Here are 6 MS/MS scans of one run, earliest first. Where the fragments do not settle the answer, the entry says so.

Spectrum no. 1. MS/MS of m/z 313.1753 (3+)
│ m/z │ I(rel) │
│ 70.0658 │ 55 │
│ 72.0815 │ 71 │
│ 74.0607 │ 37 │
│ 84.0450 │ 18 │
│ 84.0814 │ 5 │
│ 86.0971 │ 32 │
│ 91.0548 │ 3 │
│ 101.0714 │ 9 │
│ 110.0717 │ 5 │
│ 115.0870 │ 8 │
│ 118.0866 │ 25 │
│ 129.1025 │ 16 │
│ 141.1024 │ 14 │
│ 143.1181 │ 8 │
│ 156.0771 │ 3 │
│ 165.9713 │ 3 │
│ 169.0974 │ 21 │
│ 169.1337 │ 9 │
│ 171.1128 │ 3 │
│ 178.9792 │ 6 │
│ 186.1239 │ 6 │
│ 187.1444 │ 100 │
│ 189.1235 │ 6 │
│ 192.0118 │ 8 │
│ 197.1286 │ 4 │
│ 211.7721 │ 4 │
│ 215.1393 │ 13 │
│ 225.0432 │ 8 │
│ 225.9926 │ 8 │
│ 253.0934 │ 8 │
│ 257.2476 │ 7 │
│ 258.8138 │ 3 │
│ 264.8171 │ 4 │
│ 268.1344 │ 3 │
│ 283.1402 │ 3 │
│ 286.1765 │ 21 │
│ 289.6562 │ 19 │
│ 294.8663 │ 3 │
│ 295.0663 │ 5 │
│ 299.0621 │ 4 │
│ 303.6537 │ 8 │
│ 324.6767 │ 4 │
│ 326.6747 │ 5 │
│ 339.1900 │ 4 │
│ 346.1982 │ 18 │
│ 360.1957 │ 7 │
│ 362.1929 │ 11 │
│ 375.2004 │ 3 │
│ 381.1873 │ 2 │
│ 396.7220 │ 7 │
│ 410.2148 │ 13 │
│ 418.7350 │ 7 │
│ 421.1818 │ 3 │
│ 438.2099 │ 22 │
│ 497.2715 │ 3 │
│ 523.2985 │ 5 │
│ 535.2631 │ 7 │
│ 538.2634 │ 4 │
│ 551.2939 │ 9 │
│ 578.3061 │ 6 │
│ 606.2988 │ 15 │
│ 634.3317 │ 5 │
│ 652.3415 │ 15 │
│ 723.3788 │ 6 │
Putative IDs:
* TLGKDHPAV (prob. 0.99)
Theoretical neutral mass: 936.5029 Da
Bond coverage: 6 of 8
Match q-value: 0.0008
Annotation: 70.07 (Imm-P), 72.08 (Imm-V), 74.06 (a1), 84.08 (Imm-K-NH3), 86.10 (Imm-L/I), 110.07 (Imm-H), 118.09 (y1), 141.10 (internal-PA-CO), 169.10 (internal-PA), 171.11 (y2-H2O), 186.12 (internal-GK), 187.14 (a2), 189.12 (y2), 197.13 (b2-H2O), 215.14 (b2), 253.09 (internal-DH), 286.18 (y3), 324.68 (y6-H2O²⁺), 326.67 (b6²⁺), 362.19 (y7²⁺), 375.20 (b7²⁺), 381.19 (internal-KDH), 418.74 (y8²⁺), 421.18 (internal-DHPA), 438.21 (internal-GKDH), 497.27 (b5-H2O), 538.26 (y5), 634.33 (b6-H2O), 652.34 (b6), 723.38 (y7)

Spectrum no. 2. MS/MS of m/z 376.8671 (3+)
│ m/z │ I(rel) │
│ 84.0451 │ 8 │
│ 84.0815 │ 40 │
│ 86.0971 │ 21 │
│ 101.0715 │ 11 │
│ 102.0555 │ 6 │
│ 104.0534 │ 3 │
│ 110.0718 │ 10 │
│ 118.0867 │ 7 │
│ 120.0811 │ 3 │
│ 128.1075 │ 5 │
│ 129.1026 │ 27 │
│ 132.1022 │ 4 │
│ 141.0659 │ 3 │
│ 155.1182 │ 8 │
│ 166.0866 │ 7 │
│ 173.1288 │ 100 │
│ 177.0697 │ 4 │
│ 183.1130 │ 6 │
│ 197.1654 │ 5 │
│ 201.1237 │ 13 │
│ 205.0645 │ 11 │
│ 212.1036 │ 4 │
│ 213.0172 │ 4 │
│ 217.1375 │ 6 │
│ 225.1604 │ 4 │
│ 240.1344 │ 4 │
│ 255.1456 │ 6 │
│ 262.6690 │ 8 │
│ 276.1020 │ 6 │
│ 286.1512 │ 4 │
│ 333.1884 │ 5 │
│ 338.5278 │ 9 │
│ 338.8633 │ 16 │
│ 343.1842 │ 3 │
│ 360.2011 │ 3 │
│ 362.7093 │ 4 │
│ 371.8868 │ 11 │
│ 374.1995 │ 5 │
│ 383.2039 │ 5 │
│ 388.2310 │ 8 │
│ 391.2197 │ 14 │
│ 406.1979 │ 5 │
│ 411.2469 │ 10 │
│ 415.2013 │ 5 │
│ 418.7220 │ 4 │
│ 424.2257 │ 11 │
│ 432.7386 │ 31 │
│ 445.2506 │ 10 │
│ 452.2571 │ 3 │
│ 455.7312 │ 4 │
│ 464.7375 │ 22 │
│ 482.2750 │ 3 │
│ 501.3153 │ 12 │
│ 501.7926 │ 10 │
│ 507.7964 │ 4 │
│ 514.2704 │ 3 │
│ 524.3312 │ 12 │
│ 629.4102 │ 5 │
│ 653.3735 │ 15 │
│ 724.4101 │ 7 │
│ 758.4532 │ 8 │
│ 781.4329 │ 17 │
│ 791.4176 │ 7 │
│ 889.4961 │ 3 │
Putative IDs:
* TVM[Oxidation]GAEIRHV (prob. 0.70)
* TVM[Oxidation]GAELRHV (prob. 0.30)
Annotation (top candidate): 84.05 (Imm-E-H2O), 86.10 (Imm-L/I), 102.06 (Imm-E), 104.05 (Imm-M), 110.07 (Imm-H), 118.09 (y1), 173.13 (a2), 177.07 (internal-M[Oxidation]G-CO), 183.11 (b2-H2O), 201.12 (b2), 205.06 (internal-M[Oxidation]G), 255.15 (y2), 262.67 (y4²⁺), 276.10 (internal-M[Oxidation]GA), 343.18 (y9³⁺), 362.71 (y6²⁺), 391.22 (y7²⁺), 411.25 (y3), 432.74 (y8-CH4SO²⁺), 455.73 (y8-H2O²⁺), 464.74 (y8²⁺), 482.28 (y9-CH4SO²⁺), 514.27 (y9²⁺), 524.33 (y4), 653.37 (y5), 724.41 (y6), 781.43 (y7)
Likely also present: KIMEKIRNV/3 at m/z 377.56, with 388.23 (y3), 501.32 (y4), 629.41 (y5), 758.45 (y6), 889.50 (y7)

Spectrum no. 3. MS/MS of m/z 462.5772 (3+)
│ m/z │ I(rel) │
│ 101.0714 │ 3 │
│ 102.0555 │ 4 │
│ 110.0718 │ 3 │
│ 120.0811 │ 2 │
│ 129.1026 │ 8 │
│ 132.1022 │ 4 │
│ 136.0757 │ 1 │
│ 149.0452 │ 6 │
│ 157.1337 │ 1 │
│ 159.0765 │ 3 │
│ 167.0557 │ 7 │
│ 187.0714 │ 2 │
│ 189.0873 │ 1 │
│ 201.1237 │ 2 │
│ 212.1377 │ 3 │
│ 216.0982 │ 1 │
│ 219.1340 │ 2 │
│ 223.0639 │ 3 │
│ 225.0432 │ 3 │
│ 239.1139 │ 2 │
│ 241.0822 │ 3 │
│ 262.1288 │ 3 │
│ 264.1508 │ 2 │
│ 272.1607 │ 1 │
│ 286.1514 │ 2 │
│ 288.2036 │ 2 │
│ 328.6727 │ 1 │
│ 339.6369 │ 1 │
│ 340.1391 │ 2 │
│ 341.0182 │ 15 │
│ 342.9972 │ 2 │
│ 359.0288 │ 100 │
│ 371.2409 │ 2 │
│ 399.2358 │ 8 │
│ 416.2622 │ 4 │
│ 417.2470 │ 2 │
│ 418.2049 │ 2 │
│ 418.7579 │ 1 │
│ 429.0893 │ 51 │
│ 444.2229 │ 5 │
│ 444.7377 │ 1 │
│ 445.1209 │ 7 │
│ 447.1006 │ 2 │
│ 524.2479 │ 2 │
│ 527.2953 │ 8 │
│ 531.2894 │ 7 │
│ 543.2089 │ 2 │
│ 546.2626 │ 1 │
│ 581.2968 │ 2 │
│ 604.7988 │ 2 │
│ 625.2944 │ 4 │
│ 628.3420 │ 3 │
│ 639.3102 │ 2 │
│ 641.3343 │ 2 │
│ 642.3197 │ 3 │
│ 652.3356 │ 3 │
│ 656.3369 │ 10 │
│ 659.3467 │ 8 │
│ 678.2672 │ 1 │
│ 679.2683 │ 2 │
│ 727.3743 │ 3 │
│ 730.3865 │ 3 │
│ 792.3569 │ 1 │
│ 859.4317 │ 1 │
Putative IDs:
* RELQEAQNERL (prob. 0.99)
Theoretical neutral mass: 1384.7059 Da
Bond coverage: 9 of 10
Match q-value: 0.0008
From protein: Bromodomain-containing protein 7 (BRD7, Q9NPI1)
Annotation: 101.07 (Imm-Q), 102.06 (Imm-E), 132.10 (y1), 264.15 (b4²⁺), 286.15 (b2), 288.20 (y2), 328.67 (b5²⁺), 371.24 (a3), 399.24 (b3), 417.25 (y3), 527.30 (b4), 531.29 (y4), 628.34 (a5), 639.31 (b5-NH3), 641.33 (y5-H2O), 642.32 (y5-NH3), 656.34 (b5), 659.35 (y5), 727.37 (b6), 730.39 (y6), 859.43 (y7)

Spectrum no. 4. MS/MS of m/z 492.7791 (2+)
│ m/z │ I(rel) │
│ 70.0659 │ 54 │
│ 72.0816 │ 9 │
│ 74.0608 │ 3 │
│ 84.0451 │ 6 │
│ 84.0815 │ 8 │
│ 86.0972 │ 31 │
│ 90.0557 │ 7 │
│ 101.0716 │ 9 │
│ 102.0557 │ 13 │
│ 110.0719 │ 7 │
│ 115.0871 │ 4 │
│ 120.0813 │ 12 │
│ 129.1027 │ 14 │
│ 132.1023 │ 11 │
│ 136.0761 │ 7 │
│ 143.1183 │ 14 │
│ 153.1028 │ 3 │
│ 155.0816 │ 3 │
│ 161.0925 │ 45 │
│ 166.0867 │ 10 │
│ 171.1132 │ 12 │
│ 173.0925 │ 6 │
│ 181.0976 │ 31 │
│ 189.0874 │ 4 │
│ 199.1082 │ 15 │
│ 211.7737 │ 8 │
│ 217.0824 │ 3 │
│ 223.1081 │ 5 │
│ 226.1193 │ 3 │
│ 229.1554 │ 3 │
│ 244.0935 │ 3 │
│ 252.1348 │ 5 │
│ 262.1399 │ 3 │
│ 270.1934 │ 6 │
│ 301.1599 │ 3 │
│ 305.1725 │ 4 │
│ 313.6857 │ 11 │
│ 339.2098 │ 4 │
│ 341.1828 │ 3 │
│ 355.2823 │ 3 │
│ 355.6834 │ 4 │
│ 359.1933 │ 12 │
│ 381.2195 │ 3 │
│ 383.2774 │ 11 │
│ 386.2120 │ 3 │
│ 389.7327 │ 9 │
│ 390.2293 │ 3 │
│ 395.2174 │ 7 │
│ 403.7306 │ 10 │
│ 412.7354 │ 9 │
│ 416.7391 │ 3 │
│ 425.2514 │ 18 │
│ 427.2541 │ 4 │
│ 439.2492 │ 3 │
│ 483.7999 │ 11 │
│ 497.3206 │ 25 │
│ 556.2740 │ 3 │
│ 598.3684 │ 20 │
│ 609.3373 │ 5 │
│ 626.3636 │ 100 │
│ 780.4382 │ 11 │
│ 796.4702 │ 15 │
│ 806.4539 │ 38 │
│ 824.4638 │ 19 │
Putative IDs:
* RIINEPTAA (prob. 0.99)
Theoretical neutral mass: 983.5400 Da
Bond coverage: 7 of 8
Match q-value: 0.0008
Annotation: 70.07 (Imm-P), 74.06 (Imm-T), 84.05 (Imm-E-H2O), 86.10 (Imm-L/I), 90.06 (y1), 102.06 (Imm-E), 155.08 (internal-TA-H2O), 161.09 (y2), 171.11 (internal-PT-CO), 173.09 (internal-TA), 181.10 (internal-PT-H2O), 199.11 (internal-PT), 244.09 (internal-NE), 262.14 (y3), 270.19 (b2), 305.17 (b5-NH3²⁺), 313.69 (b5²⁺), 341.18 (y4-H2O), 355.28 (a3), 359.19 (y4), 383.28 (b3), 403.73 (b7-H2O²⁺), 412.74 (b7²⁺), 439.25 (b8-H2O²⁺), 497.32 (b4), 598.37 (a5), 609.34 (b5-NH3), 626.36 (b5), 796.47 (a7), 806.45 (b7-H2O), 824.46 (b7)

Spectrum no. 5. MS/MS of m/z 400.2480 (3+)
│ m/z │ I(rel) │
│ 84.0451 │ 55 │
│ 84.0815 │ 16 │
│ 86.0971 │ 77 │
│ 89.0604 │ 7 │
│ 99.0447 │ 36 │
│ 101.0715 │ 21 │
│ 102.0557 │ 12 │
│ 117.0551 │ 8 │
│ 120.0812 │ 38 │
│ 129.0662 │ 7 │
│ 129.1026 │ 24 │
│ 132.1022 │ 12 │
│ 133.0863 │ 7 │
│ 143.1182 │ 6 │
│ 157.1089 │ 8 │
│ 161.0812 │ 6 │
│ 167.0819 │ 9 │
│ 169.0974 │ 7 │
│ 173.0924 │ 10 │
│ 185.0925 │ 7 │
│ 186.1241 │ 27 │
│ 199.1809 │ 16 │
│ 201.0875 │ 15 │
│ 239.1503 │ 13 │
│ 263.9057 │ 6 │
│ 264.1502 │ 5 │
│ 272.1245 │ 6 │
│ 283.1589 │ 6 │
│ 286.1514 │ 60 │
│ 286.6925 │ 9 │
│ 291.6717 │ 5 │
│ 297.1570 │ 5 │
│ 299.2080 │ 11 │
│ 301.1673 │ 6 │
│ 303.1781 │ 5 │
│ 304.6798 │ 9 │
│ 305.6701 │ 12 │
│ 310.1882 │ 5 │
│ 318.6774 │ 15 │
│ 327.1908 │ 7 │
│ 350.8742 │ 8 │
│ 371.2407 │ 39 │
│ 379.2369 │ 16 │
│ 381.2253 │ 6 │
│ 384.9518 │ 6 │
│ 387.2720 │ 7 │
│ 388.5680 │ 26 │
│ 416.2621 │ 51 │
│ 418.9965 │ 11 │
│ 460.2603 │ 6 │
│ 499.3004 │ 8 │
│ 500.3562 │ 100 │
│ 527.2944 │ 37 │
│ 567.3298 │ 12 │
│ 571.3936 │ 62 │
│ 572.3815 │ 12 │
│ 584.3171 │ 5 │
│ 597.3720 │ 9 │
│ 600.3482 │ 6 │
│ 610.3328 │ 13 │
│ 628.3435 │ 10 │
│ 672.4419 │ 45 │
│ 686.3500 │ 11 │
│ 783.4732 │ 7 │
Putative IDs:
* REIQTAVRLL (prob. 0.99)
Theoretical neutral mass: 1197.7194 Da
Bond coverage: 5 of 9
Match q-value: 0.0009
Annotation: 84.05 (Imm-E-H2O), 86.10 (Imm-L/I), 101.07 (Imm-Q), 102.06 (Imm-E), 132.10 (y1), 173.09 (internal-TA), 264.15 (b4²⁺), 286.15 (b2), 305.67 (b5-H2O²⁺), 371.24 (a3), 381.23 (b3-H2O), 499.30 (a4), 500.36 (y4), 527.29 (b4), 571.39 (y5), 600.35 (a5), 610.33 (b5-H2O), 628.34 (b5), 672.44 (y6), 783.47 (y7-NH3)

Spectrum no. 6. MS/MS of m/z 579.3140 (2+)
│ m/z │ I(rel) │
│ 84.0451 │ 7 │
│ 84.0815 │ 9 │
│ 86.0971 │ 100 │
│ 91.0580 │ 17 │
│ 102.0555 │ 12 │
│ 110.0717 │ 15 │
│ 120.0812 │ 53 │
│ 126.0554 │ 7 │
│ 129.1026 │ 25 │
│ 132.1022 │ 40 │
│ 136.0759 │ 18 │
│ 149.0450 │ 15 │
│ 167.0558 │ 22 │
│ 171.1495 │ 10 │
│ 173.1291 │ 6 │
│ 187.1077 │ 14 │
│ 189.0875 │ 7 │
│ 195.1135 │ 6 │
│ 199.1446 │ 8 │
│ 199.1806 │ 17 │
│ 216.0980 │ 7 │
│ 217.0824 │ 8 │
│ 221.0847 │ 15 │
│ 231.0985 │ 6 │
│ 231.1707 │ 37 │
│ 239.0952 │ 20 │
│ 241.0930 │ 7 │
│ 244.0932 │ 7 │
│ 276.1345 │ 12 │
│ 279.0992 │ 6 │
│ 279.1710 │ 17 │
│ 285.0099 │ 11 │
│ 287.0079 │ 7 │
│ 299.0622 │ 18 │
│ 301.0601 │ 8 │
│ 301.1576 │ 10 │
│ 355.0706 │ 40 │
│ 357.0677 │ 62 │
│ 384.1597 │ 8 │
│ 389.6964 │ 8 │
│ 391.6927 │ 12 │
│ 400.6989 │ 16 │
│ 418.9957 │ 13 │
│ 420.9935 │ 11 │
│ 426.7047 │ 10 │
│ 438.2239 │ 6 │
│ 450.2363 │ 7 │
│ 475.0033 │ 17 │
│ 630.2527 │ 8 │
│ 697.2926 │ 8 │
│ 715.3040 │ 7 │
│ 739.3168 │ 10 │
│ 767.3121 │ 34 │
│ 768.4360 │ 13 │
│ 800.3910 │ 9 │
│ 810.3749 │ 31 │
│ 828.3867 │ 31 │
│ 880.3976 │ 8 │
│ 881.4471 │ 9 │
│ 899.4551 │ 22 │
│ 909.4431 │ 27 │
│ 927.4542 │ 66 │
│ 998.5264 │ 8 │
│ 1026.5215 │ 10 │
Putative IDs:
* EEENRGIVVL (prob. 0.85)
* none of these (prob. 0.15)
Theoretical neutral mass: 1156.6088 Da
Bond coverage: 4 of 9
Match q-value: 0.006
From protein: Methylglutaconyl-CoA hydratase, mitochondrial (AUH, Q13825)
Annotation: 84.05 (Imm-E-H2O), 86.10 (Imm-L/I), 102.06 (a1), 132.10 (y1), 231.10 (a2), 231.17 (y2), 697.29 (b6-H2O), 715.30 (b6), 800.39 (a7), 810.37 (b7-H2O), 828.39 (b7), 899.46 (a8), 909.44 (b8-H2O), 927.45 (b8), 998.53 (a9), 1026.52 (b9)

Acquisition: This one is from Homo sapiens. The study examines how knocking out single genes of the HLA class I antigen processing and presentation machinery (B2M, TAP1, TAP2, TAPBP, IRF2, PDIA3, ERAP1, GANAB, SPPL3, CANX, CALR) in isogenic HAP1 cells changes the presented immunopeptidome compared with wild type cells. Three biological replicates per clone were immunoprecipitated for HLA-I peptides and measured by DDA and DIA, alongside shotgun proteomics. Recorded for this sample: strain: HAP1; material: cultured cells; extract: HLA class I immunopeptides (W6/32 immunoprecipitation). There was no protease digestion in this experiment. The instrument was Q Exactive HF, and the fragmentation method was HCD.